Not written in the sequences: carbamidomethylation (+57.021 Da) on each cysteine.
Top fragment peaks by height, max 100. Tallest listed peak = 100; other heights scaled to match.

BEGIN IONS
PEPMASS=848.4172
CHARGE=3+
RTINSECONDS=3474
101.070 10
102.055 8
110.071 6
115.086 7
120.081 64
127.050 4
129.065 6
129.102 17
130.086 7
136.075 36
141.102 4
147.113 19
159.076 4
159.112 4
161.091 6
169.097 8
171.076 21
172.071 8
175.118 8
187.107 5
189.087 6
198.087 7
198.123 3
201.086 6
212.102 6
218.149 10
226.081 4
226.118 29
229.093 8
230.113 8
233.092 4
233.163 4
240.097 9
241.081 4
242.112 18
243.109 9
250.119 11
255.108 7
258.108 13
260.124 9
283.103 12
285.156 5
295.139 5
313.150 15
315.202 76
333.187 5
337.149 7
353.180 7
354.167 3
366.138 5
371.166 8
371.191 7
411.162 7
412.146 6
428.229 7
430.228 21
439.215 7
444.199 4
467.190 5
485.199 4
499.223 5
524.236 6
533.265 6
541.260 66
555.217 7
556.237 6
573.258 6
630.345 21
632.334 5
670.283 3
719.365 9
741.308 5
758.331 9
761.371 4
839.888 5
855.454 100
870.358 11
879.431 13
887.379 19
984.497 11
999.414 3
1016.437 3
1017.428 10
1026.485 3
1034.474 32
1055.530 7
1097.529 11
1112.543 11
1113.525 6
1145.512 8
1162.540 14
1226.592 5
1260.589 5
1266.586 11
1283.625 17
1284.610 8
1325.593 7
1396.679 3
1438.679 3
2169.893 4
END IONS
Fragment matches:
m/z 147.113: y(1) +K
m/z 218.149: y(2) +A
m/z 315.202: y(3) +P
m/z 430.228: y(4) +D
m/z 630.345: y(6) +SL
m/z 855.454: y(8) +PQ
m/z 428.229: y(8)^2+
m/z 984.497: y(9) +E
m/z 1055.530: y(10) +A
m/z 1112.543: y(11) +G
m/z 1226.592: y(12) +N
m/z 1283.625: y(13) +G
m/z 189.087: b(2) +TS
m/z 260.124: b(3) +A
m/z 573.258: b(7)
m/z 758.331: b(9) +NA
m/z 887.379: b(10) +E
m/z 129.102: y(1)-18
m/z 130.086: y(1)-17
m/z 371.191: y(7)-17^2+
m/z 1266.586: y(13)-17
m/z 171.076: b(2)-18
m/z 242.112: b(3)-18
m/z 313.150: b(4)-18
m/z 485.199: b(6)-17
m/z 556.237: b(7)-17
m/z 670.283: b(8)-17
m/z 741.308: b(9)-17
m/z 870.358: b(10)-17
m/z 1016.437: b(11)-18
m/z 1017.428: b(11)-17
m/z 161.091: a(2)
m/z 129.065: internal-AG
m/z 141.102: internal-PA-28
m/z 159.076: internal-SA
m/z 169.097: internal-PA
m/z 172.071: internal-GN
m/z 198.123: internal-PQ-28
m/z 201.086: internal-AE
m/z 212.102: internal-SAA-18
m/z 226.118: internal-PQ
m/z 229.093: internal-GNG
m/z 230.113: internal-SAA
m/z 240.097: internal-GAE-18
m/z 243.109: internal-AGN
m/z 258.108: internal-GAE
m/z 285.156: internal-IGN
m/z 371.166: internal-NANA
m/z 541.260: internal-PQSLD
m/z 101.070: Q immonium
m/z 102.055: E immonium
m/z 120.081: F immonium
Possible identities:
* TSAAGNANAEFIIGNGAEPQSLDPAK, very high, 99%
Modifications: none
Chemical formula: C108H171N31O40
Theoretical neutral mass: 2542.2300 Da
Error: -0.1 ppm
Share of listed intensity explained: 69%
Protein: Solute-binding protein family 5 domain-containing protein (HMPREF9195_01266, A0AA87NS15)
Protein positions: 30-55
Measured neutral mass: 2542.230 Da
Order not fixed by the main ion series: T1-S2, A4-A7, N8-A9, F11-I13, P19-Q20, S21-L22

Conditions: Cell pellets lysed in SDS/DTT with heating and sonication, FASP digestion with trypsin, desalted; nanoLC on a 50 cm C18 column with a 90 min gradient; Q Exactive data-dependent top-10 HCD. Conditions of this sample: material: cell pellet. Cleaved with trypsin. These spectra were measured on Q Exactive.